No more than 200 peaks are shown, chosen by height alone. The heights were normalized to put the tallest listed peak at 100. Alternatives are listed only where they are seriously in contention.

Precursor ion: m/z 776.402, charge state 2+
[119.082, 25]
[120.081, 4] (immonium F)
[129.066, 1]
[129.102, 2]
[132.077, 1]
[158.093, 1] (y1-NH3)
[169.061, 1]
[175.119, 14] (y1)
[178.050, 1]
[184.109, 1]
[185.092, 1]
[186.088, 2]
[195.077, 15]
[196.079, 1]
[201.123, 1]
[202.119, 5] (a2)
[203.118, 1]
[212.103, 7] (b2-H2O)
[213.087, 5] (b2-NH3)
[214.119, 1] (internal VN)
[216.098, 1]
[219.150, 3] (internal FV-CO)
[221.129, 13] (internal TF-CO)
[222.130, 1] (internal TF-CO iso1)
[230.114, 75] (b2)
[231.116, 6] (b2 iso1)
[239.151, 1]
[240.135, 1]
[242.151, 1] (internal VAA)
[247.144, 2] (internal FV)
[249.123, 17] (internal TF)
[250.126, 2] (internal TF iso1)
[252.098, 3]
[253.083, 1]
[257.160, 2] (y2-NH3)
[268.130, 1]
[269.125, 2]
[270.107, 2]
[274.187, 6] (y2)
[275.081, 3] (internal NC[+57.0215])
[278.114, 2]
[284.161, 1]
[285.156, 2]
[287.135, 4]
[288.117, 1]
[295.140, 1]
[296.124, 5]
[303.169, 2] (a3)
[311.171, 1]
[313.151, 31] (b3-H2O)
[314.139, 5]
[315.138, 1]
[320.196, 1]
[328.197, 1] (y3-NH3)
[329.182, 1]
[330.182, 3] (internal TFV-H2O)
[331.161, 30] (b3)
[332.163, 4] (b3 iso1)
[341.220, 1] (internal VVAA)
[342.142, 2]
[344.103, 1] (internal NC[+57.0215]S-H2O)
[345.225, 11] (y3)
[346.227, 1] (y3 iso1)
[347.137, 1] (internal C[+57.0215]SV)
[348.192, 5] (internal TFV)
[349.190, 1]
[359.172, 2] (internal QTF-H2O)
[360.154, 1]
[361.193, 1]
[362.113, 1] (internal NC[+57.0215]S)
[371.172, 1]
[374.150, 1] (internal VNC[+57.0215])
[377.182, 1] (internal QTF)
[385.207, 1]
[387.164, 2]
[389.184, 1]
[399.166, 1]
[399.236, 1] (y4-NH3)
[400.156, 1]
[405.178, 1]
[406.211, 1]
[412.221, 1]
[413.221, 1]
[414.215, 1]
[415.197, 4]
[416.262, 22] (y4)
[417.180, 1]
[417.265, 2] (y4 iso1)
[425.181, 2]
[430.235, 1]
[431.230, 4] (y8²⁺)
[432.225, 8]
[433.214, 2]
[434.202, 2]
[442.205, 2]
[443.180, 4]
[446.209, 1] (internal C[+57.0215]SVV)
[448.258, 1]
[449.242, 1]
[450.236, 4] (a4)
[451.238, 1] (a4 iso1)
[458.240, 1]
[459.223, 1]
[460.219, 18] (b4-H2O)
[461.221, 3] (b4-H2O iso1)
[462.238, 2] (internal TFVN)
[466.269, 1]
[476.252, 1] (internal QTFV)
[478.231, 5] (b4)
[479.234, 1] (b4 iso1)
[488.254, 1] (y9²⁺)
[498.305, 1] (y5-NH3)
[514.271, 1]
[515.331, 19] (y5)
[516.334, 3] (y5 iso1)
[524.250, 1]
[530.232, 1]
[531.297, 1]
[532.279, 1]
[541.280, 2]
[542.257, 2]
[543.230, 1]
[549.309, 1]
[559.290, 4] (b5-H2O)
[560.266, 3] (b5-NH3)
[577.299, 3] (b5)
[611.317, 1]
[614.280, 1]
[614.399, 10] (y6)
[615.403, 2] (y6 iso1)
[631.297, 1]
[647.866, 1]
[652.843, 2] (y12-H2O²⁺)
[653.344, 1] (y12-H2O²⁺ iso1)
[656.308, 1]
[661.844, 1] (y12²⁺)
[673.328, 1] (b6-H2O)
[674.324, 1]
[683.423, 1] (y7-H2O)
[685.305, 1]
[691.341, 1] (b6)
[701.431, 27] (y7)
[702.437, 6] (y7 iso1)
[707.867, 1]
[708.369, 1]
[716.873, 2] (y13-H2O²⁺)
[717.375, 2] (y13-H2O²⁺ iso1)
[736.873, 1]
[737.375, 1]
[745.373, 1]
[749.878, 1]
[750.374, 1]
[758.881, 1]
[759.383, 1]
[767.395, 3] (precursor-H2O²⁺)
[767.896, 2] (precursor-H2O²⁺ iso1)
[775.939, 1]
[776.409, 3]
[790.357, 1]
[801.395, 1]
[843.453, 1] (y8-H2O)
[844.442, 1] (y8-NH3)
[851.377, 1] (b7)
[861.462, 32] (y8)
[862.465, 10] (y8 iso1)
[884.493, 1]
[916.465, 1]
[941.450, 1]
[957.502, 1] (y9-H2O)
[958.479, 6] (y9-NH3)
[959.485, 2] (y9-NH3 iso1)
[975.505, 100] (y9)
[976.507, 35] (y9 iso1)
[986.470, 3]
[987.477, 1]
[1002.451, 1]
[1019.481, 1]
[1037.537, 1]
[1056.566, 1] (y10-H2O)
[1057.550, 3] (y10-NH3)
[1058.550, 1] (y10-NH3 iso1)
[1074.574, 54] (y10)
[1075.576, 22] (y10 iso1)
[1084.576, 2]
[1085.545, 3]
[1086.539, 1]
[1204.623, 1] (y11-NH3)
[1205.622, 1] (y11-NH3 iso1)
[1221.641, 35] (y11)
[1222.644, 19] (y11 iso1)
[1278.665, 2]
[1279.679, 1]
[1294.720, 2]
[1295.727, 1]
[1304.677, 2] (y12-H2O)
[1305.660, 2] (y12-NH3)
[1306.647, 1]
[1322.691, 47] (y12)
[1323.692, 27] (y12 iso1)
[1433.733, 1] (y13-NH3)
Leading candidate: TQTFVNC[+57.0215]SVVAAVR
Chance of being right: 99%
Alternative assignments: n/a
Modified residues: carbamidomethylation on C7; Formula: C66H110N20O21S; Matched intensity: 82%; Observed mass: 1550.789 Da

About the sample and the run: Conditions of this sample: run type: standard. Precursor fragmentation: HCD. Source: synthetic peptides.